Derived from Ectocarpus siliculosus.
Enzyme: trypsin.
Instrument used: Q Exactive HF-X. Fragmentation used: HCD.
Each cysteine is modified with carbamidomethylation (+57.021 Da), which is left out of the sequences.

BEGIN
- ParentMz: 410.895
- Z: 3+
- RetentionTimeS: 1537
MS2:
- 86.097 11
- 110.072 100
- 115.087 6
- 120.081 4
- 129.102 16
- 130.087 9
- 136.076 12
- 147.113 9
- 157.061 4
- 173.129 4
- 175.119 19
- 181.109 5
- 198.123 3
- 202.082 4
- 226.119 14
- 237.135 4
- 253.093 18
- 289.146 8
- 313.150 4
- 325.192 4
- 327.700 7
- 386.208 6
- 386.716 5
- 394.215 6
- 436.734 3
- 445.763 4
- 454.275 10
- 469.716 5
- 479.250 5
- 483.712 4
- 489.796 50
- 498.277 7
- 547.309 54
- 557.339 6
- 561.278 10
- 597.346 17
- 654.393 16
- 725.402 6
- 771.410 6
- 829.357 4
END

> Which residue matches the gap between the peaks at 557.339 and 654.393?
Gap 97.054: proline (P), residue mass 97.053.

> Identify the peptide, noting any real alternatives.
{"HDAPRPPSVVR": "99%"}

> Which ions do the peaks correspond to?
175.119 → y1
557.339 → y5
654.393 → y6
327.700 → y6^2
454.275 → y8^2
489.796 → y9^2
547.309 → y10^2
253.093 → b2
289.146 → b5^2
479.250 → b9^2
445.763 → y8-17^2
110.072 → immonium H

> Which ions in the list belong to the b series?
b2, b5 and b9.

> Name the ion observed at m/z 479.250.
m/z: 479.250 | Ion: b9^2 | Description: the first 9 residues (HDAPRPPSV), charge 2+

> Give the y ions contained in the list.
y1, y5, y6, y8, y9 and y10.

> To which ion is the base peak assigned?
The peak at m/z 110.072 belongs to immonium H, i.e. the immonium ion of histidine.